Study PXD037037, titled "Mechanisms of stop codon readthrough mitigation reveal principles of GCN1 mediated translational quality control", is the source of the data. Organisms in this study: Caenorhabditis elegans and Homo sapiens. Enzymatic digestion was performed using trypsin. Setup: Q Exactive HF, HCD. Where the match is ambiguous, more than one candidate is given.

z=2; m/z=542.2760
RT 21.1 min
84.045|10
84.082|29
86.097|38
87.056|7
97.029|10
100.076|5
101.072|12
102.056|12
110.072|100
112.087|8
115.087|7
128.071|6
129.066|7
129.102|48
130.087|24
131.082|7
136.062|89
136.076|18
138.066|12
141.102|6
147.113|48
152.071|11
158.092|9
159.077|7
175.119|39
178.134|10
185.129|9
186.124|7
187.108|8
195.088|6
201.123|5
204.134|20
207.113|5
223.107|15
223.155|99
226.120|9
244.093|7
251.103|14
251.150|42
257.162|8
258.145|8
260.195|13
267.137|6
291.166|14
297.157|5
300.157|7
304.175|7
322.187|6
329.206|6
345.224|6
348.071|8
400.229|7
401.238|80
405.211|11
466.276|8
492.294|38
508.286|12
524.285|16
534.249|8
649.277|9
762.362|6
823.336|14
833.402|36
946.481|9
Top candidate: HIAIDENSGK [high]
Chemical formula: C45H74N14O17
Calculated mass: 1082.5356 Da
Precursor error: +1.7 ppm
Share of listed intensity explained: 53%
Bond coverage: 9 of 9
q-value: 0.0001
From protein: WD_REPEATS_REGION domain-containing protein (CELE_K05C4.5, Q9XUU8)
Location: 21-30
Organism: Caenorhabditis elegans
Measured neutral mass: 1082.537 Da
Residues whose order the peaks leave open: none
Fragment matches:
- imm(H), 110.07
- a2, 223.16
- y1, 147.11
- y1-H2O, 129.10
- b2, 251.15
- imm(L/I), 86.10
- y8, 833.40
- imm(K-NH3), 84.08
- y1-NH3, 130.09
- y2, 204.13
- y3, 291.17
- imm(E), 102.06
- y4, 405.21
- imm(E-H2O), 84.05
- internal IA, 185.13
- y6, 649.28
- y9, 946.48
- y5, 534.25
- y2-NH3, 187.11
- y2-H2O, 186.12
- internal EN, 244.09
- imm(N), 87.06
- internal AID, 300.16
- b3-H2O, 304.18
- b3, 322.19
- y7, 762.36